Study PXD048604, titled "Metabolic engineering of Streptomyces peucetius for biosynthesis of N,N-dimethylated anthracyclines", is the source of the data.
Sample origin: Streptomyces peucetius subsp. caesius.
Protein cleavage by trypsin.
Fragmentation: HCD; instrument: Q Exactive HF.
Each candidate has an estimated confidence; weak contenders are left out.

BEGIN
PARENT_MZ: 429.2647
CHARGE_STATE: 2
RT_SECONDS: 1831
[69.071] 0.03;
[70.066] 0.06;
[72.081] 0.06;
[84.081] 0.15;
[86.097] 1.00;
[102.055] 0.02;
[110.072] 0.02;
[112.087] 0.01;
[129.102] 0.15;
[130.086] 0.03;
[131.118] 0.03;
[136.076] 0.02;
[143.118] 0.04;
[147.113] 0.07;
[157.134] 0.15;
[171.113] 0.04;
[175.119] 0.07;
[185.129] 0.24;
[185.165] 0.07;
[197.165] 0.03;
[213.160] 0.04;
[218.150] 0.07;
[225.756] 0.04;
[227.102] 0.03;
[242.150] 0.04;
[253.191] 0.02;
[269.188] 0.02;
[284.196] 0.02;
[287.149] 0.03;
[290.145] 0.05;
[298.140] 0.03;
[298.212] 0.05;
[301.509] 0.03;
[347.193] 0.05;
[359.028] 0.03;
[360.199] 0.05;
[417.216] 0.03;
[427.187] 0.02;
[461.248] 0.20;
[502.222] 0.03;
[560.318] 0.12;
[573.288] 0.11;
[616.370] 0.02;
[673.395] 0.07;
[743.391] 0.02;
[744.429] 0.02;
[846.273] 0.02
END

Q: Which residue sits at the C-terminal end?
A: The residue is arginine (R).

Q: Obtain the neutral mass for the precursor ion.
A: 856.515 Da, the result of (m/z minus 1.00728) times 2.

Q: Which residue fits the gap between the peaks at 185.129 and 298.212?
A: The gap amounts to 113.083; the matching residue is leucine or isoleucine (L/I) at residue mass 113.084.

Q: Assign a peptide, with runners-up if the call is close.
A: {"IALVTGGAR": "99%"}

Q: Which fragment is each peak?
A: 72.081 = V immonium; 86.097 = L/I immonium; 112.087 = R-NH3 immonium; 157.134 = a2+; 175.119 = y1+; 185.129 = b2+; 185.165 = internal LV-CO; 213.160 = internal LV; 284.196 = internal ALV; 298.212 = b3+; 360.199 = y4+; 461.248 = y5+; 560.318 = y6+; 673.395 = y7+; 744.429 = y8+